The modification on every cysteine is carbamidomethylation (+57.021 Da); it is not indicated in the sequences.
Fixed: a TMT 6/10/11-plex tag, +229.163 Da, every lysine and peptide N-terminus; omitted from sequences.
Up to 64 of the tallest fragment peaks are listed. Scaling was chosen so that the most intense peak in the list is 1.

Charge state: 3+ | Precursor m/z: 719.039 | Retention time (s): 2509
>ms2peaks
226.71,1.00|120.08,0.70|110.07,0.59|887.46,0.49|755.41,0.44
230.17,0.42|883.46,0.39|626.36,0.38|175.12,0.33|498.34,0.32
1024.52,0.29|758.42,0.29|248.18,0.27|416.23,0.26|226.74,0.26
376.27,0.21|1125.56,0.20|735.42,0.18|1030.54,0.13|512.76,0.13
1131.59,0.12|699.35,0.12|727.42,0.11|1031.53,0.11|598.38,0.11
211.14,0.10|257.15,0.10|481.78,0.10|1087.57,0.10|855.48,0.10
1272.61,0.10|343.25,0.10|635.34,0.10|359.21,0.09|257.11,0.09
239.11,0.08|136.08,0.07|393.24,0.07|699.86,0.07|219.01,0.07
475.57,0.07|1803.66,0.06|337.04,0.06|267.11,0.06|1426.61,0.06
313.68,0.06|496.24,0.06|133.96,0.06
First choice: EGPLEQFTHEMEPLLR
Confidence in the match: 99%
Alternative assignments: -
Mods: only the fixed ones
Matched intensity: 67%
Precursor neutral mass: 2154.095 Da
Peaks accounted for:
110.07  imm(H)
120.08  imm(F)
175.12  y1
211.14  int. PL
230.17  intact tag
239.11  int. TH
267.11  int. HE
359.21  b1
416.23  b2
498.34  y4
512.76  y8++
598.38  a4
626.36  b4
699.35  b10++
699.86  b10++ isotope
727.42  a5
755.41  b5
758.42  y6
855.48  a6
883.46  b6
887.46  y7
1024.52  y8
1030.54  b7
1031.53  b7 isotope
1125.56  y9
1131.59  b8
1272.61  y10

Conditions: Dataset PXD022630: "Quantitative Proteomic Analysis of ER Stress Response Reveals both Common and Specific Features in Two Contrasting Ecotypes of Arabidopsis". Sampled organism(s): Arabidopsis thaliana. Sample details: material: whole seedlings. Proteolysis: trypsin. These are HCD spectra acquired on Q Exactive.